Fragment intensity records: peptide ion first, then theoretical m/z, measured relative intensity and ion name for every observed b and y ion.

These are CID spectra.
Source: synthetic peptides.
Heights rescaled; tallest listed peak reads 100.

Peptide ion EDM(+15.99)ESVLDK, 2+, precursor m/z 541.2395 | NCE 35
245.077	4	b2
262.140	61	y2
281.166	1	y5(2+)
375.224	100	y3
392.112	4	b3
419.205	16	y7(2+)
474.292	27	y4
476.718	4	y8(2+)
521.155	2	b4
561.324	64	y5
608.187	1	b5
690.367	41	y6
707.255	2	b6
820.339	5	b7
837.402	6	y7
935.366	5	b8
952.429	1	y8

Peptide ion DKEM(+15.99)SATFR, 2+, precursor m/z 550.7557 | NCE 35
175.119	11	y1
244.129	17	b2
247.640	1	y4(2+)
304.123	2	b5(2+)
322.187	12	y2
339.642	1	b6(2+)
364.673	2	y6(2+)
373.172	24	b3
390.166	1	b7(2+)
423.235	19	y3
493.242	100	y8(2+)
494.272	44	y4
520.207	51	b4
581.304	44	y5
607.239	2	b5
678.276	7	b6
728.340	49	y6
779.324	5	b7
857.382	82	y7
926.392	6	b8

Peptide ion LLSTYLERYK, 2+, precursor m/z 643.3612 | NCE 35
227.175	9	b2
310.176	6	y2
314.207	3	b3
415.255	2	b4
436.237	5	y6(2+)
466.277	25	y3
486.761	15	y7(2+)
488.777	2	b8(2+)
530.277	100	y8(2+)
570.308	3	b9(2+)
578.318	9	b5
586.819	35	y9(2+)
595.320	21	y4
691.403	4	b6
708.404	35	y5
820.445	5	b7
871.467	29	y6
972.515	19	y7
976.546	14	b8
1059.547	60	y8
1139.609	15	b9
1172.631	1	y9

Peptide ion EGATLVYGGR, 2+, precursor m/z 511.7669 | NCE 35
175.119	3	y1
187.071	1	b2
232.140	4	y2
258.108	3	b3
276.150	1	y5(2+)
289.162	35	y3
332.692	1	y6(2+)
359.156	4	b4
383.216	3	y7(2+)
418.735	1	y8(2+)
447.246	1	y9(2+)
452.225	100	y4
472.240	11	b5
551.294	74	y5
571.309	13	b6
664.378	20	y6
734.372	6	b7
765.425	13	y7
791.393	1	b8
836.462	2	y8
848.415	2	b9
893.484	1	y9

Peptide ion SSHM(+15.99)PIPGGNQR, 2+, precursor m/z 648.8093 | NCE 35
303.178	1	y2
312.130	15	b3
459.166	39	b4
493.248	6	y9(2+)
531.263	2	y5
556.218	2	b5
561.753	52	b11(2+)
561.777	52	y10(2+)
605.293	11	y11(2+)
628.316	75	y6
669.302	32	b6
741.400	3	y7
766.355	1	b7
823.377	1	b8
838.453	100	y8
880.398	1	b9
985.488	25	y9
1122.500	1	b11
1122.547	1	y10

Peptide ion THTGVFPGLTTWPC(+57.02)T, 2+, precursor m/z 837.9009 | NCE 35
239.114	1	b2
280.096	4	y2
340.162	1	b3
370.690	1	b7(2+)
377.149	74	y3
397.183	3	b4
399.201	1	b8(2+)
496.251	8	b5
506.267	1	b10(2+)
563.228	11	y4
643.320	30	b6
664.276	4	y5
698.356	5	b13(2+)
740.373	3	b7
765.324	12	y6
778.372	26	b14(2+)
787.377	4	y14(2+)
878.408	1	y7
910.478	14	b9
935.429	3	y8
1011.526	9	b10
1032.482	38	y9
1112.573	9	b11
1179.550	7	y10
1278.619	1	y11
1298.653	100	b12
1335.640	1	y12
1395.706	1	b13
1436.688	1	y13
1573.747	1	y14

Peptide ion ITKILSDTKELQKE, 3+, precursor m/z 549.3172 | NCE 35
172.121	1	b3(2+)
202.611	1	y3(2+)
215.139	5	b2
259.153	1	y4(2+)
276.155	5	y2
285.205	1	b5(2+)
323.674	1	y5(2+)
343.234	4	b3
386.234	1	b7(2+)
387.721	3	y6(2+)
404.214	2	y3
436.758	1	b8(2+)
438.245	100	y7(2+)
456.318	11	b4
495.759	2	y8(2+)
500.806	4	b9(2+)
517.298	6	y4
539.275	8	y9(2+)
565.327	2	b10(2+)
569.402	6	b5
595.817	24	y10(2+)
621.869	3	b11(2+)
646.341	13	y5
652.359	42	y11(2+)
656.434	3	b6
685.898	10	b12(2+)
716.406	75	y12(2+)
749.946	22	b13(2+)
766.930	34	y13(2+)
771.461	35	b7
774.436	2	y6
872.509	2	b8
875.483	2	y7
990.510	1	y8
1000.604	1	b9
1077.542	1	y9
1129.646	1	b10
1190.626	1	y10
1242.730	1	b11
1303.710	1	y11
1370.789	1	b12

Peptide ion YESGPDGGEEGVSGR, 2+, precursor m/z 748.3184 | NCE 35
232.140	2	y2
293.113	9	b2
319.172	19	y3
367.177	1	y7(2+)
380.145	5	b3
395.688	1	y8(2+)
418.241	3	y4
424.199	1	y9(2+)
437.167	2	b4
475.262	15	y5
481.712	1	y10(2+)
530.239	73	y11(2+)
534.219	2	b5
558.749	26	y12(2+)
602.265	100	y13(2+)
604.305	12	y6
649.246	13	b6
666.787	4	y14(2+)
706.268	4	b7
733.348	4	y7
763.289	1	b8
790.369	20	y8
847.390	35	y9
892.332	3	b9
962.417	19	y10
1021.375	5	b10
1059.470	28	y11
1078.396	1	b11
1116.492	15	y12
1177.464	10	b12
1203.524	24	y13
1264.496	3	b13
1321.518	1	b14
1332.566	1	y14

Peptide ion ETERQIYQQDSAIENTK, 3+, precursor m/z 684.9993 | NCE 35
231.098	1	b2
248.160	4	y2
258.624	2	b4(2+)
338.187	1	y6(2+)
360.140	1	b3
362.203	21	y3
379.196	4	b6(2+)
381.703	2	y7(2+)
439.217	3	y8(2+)
460.727	17	b7(2+)
491.246	75	y4
503.246	18	y9(2+)
516.241	34	b4
524.757	32	b8(2+)
567.275	38	y10(2+)
588.786	59	b9(2+)
604.330	100	y5
644.300	14	b5
646.299	70	b10(2+)
648.807	78	y11(2+)
675.367	74	y6
689.815	4	b11(2+)
705.349	6	y12(2+)
725.334	47	b12(2+)
757.384	51	b6
762.399	94	y7
769.378	5	y13(2+)
781.876	55	b13(2+)
846.397	15	b14(2+)
847.429	16	y14(2+)
877.426	94	y8
903.419	28	b15(2+)
911.950	15	y15(2+)
920.447	45	b7
962.474	2	y16(2+)
1005.485	60	y9
1048.506	26	b8
1133.543	24	y10
1176.564	2	b9
1291.591	1	b10
1296.607	8	y11
1378.623	1	b11
1449.661	1	b12

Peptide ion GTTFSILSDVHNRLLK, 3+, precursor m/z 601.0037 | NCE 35
187.144	1	y3(2+)
260.124	1	b3
260.197	1	y2
265.195	1	y4(2+)
322.216	1	y5(2+)
373.281	1	y3
390.746	3	y6(2+)
407.193	3	b4
440.280	14	y7(2+)
494.225	3	b5
497.793	10	y8(2+)
529.382	5	y4
541.309	19	y9(2+)
597.851	1	y10(2+)
607.309	1	b6
643.425	2	y5
654.393	20	y11(2+)
697.909	79	y12(2+)
714.865	5	b13(2+)
720.393	2	b7
771.407	73	b14(2+)
771.444	73	y13(2+)
780.484	3	y6
807.425	1	b8
821.967	100	y14(2+)
827.949	3	b15(2+)
872.491	1	y15(2+)
922.452	2	b9
1021.520	1	b10
1081.611	1	y9

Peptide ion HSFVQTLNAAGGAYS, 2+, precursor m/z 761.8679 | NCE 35
225.098	1	b2
269.113	10	y2
340.150	2	y3
372.167	1	b3
397.172	3	y4
407.216	1	b7(2+)
454.193	10	y5
464.238	2	b8(2+)
471.235	6	b4
499.756	3	b9(2+)
525.230	14	y6
535.275	7	b10(2+)
563.786	3	b11(2+)
592.296	15	b12(2+)
596.267	13	y7
599.294	15	b5
627.815	50	b13(2+)
700.341	67	b6
709.347	100	b14(2+)
710.310	69	y8
813.425	25	b7
823.394	3	y9
924.442	9	y10
927.468	12	b8
998.505	22	b9
1052.501	7	y11
1069.542	31	b10
1126.564	10	b11
1151.569	2	y12
1183.585	6	b12
1254.623	39	b13
1298.638	1	y13
1385.670	1	y14

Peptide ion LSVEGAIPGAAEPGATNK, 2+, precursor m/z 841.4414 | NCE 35
261.156	1	y2
300.192	1	b3
362.203	1	y3
429.234	1	b4
433.241	1	y4
458.230	1	y10(2+)
486.256	1	b5
490.262	1	y5
506.757	1	y11(2+)
557.293	5	b6
563.299	1	y12(2+)
587.315	13	y6
598.817	1	y13(2+)
627.328	1	y14(2+)
670.377	24	b7
691.849	1	y15(2+)
716.357	3	y7
741.383	2	y16(2+)
767.430	2	b8
784.899	1	y17(2+)
787.394	4	y8
824.451	2	b9
858.432	1	y9
895.488	2	b10
915.453	2	y10
966.525	3	b11
1012.506	100	y11
1095.568	9	b12
1125.590	7	y12
1192.621	1	b13
1196.627	1	y13
1249.642	1	b14
1253.648	3	y14
1320.679	1	b15
1382.691	1	y15
1421.727	1	b16
1481.759	1	y16
1535.770	1	b17
1568.792	1	y17